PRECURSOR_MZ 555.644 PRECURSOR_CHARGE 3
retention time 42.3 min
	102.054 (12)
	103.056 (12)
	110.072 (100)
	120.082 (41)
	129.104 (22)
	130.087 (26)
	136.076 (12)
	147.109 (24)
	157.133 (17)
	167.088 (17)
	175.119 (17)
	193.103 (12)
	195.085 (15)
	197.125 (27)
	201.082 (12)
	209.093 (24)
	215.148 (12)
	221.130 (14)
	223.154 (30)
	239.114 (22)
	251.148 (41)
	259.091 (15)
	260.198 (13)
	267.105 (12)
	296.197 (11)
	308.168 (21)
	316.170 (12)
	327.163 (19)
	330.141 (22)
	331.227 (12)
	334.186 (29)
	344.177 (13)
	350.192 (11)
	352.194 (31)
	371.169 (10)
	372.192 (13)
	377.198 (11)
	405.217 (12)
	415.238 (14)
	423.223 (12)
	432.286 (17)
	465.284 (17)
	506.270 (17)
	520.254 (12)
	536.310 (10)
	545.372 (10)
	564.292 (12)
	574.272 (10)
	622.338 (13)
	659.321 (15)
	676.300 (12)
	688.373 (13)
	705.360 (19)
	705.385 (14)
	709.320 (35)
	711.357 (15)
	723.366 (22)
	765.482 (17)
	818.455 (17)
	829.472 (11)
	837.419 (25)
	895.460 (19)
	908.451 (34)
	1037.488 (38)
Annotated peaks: 260.198 -> y2, 432.286 -> y4, 545.372 -> y5, 829.472 -> y7, 415.238 -> y7^2, 352.194 -> b3, 465.284 -> b4, 129.104 -> y1-H2O, 130.087 -> y1-NH3, 197.125 -> b2-H2O, 334.186 -> b3-H2O, 705.360 -> b7-H2O, 818.455 -> b8-H2O, 372.192 -> int. LGNS, 110.072 -> imm. H
Suggested sequence: ITHLGNSLM(ox)HLTALK [0.99]
Elemental formula: C73H125N21O21S
Theoretical neutral mass: 1663.9080 Da
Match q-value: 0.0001
Protein match: Centrosomal protein of 72 kDa (Cep72, Q9D3R3)
Protein positions: 42-56
Order not fixed by the main ion series: I1-H3, G5-L8, M9-H10, T12-A13, L14-K15

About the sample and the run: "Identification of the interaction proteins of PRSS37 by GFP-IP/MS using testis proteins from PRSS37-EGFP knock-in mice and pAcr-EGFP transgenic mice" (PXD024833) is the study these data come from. Sampled organism(s): Mus musculus. Experimental condition: material: testis; genotype: PRSS37-EGFP knock-in heterozygous; extract: anti-GFP immunoprecipitation. Proteins were cut into peptides with trypsin. MS/MS acquired on TripleTOF 5600.